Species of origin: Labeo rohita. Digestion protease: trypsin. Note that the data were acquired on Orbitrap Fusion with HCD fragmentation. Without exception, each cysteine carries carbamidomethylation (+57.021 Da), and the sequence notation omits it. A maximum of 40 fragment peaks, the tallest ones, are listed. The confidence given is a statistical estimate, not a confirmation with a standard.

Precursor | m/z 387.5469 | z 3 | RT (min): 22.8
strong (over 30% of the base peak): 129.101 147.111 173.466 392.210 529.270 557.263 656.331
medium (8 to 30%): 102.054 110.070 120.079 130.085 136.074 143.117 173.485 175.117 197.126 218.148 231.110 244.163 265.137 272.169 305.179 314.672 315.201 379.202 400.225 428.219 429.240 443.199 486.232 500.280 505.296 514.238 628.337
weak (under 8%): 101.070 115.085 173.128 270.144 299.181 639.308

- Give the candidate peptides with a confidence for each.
  AAREEVLSSAK
ID confidence: 0.99

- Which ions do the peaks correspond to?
  b5 = 557.263 | y4 = 392.210 | y1-H2O = 129.101 | y1 = 147.111 | a5 = 529.270 | b6 = 656.331 | y2 = 218.148 | y1-NH3 = 130.085 | y3 = 305.179 | y5 = 505.296 | a6 = 628.337 | b4 = 428.219 | a4 = 400.225 | E immonium = 102.054 | a2 = 115.085 | b6-NH3 = 639.308 | b3 = 299.181

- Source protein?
  Myosin-11-like isoform X1 (ROHU_015601, A0A498NNZ3), residues 1542 to 1552.